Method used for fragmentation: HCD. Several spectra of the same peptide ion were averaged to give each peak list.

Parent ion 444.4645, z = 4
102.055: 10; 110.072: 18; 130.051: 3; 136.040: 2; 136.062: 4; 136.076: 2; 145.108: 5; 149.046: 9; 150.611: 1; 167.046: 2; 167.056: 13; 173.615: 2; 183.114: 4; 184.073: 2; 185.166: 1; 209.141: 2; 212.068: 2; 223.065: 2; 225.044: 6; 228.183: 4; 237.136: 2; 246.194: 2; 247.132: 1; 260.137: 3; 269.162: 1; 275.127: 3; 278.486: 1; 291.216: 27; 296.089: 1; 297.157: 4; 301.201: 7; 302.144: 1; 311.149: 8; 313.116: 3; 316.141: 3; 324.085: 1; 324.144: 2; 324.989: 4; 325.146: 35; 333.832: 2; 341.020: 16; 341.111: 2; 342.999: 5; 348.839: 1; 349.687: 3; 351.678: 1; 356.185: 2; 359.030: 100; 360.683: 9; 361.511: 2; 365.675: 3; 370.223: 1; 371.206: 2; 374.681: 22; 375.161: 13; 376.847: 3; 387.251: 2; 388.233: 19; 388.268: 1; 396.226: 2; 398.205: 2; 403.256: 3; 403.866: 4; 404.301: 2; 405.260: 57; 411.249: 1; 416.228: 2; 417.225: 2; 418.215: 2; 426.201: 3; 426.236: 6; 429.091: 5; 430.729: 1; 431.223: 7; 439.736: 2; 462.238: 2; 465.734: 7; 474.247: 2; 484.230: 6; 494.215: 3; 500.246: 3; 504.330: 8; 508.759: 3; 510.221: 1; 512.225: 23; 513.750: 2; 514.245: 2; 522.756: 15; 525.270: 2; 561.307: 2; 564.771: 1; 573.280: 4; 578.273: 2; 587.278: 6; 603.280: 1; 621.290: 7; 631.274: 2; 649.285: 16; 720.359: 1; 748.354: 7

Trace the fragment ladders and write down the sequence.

The precursor ion at m/z 444.4645 carries charge 4+, so its neutral mass is 1773.829 Da.

In the y series, reading runs from the C-terminus and begins at water plus a proton (19.018):
y1 291.216: +272.198 = K(+144.10)
y2 405.260: +114.044 = N
y3 504.330: +99.070 = V
From the final y ion to the full peptide (MH+): 1270.51 = residues left unassigned

Starting from a proton (1.007), the b series reads from the N-terminus:
b1 260.137: +259.130 = D with the terminal +144.10
b2 375.161: +115.024 = D
b3 512.225: +137.064 = H
b4 649.285: +137.060 = H
b5 748.354: +99.069 = V

Between the cleavages of b 748.354 and y 504.330, by the precursor mass: 523.16 = residues left unassigned

Putting the steps together: [+144.1021]-DDHHV<523.16>VNK[+144.1021]. This is not a full sequence.

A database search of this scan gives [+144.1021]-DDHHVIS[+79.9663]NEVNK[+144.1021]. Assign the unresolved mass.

523.16 Da is IS[+79.9663]NE, whose residues add up to 523.168.
The whole peptide comes to 1773.829 Da, against 1773.829 measured.

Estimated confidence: firm
Ion assignments: [(405.260, "y2"), (325.146, "b4²⁺"), (291.216, "y1"), (512.225, "b3"), (374.681, "b5²⁺"), (388.233, "y2-NH3"), (110.072, "immonium H"), (649.285, "b4"), (522.756, "b8-H3PO4²⁺"), (375.161, "b2"), (102.055, "immonium E"), (504.330, "y3"), (621.290, "a4"), (431.223, "b6²⁺"), (465.734, "b7-H3PO4²⁺"), (748.354, "b5"), (587.278, "b9-H3PO4²⁺"), (484.230, "a3"), (145.108, "cleaved tag"), (316.141, "b4-H2O²⁺"), (494.215, "b3-H2O"), (275.127, "int HH"), (260.137, "b1"), (365.675, "b5-H2O²⁺"), (209.141, "int HV-CO"), (237.136, "int HV"), (387.251, "y2-H2O"), (631.274, "b4-H2O"), (720.359, "a5"), (247.132, "int HH-CO")]